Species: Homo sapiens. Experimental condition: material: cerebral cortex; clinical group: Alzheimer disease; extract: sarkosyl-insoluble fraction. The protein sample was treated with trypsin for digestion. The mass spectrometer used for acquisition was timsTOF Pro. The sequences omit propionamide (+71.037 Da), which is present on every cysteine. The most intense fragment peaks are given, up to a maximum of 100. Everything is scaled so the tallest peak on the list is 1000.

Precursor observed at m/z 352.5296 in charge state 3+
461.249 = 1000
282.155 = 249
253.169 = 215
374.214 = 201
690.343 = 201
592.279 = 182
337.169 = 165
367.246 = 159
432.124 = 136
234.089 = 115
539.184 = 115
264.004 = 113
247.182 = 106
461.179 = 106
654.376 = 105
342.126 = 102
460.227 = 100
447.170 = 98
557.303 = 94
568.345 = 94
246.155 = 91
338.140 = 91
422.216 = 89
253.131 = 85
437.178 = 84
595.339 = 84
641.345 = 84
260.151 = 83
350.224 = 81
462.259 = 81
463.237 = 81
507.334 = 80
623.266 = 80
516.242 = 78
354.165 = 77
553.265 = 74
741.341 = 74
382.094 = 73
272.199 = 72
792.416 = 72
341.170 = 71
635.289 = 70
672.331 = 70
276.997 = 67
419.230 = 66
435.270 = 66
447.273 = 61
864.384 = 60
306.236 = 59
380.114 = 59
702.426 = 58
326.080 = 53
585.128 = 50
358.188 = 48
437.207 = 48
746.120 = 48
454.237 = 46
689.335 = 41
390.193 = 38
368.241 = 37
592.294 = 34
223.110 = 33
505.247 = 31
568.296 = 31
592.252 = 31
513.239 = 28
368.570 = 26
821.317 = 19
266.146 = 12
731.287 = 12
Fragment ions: 461.249 y4 | 253.169 b2-NH3 | 374.214 y3 | 367.246 b3 | 246.155 y2 | 595.339 b5 | 350.224 b3-NH3 | 463.237 y8-NH3 2+ | 792.416 b7-H2O | 447.273 b4-NH3 | 689.335 y6 | 592.294 y5
Candidate sequences:
- LRPPMSQAR | probable
Mods: none; Precursor mass error: -3.4 ppm; Explained intensity: 32%; Cleavages seen: 5 of 8; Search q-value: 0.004; Protein: Calcyphosin (CAPS, Q13938); Taxon: Homo sapiens; Measured neutral mass: 1054.567 Da; Peptide ends: one end was not made by the enzyme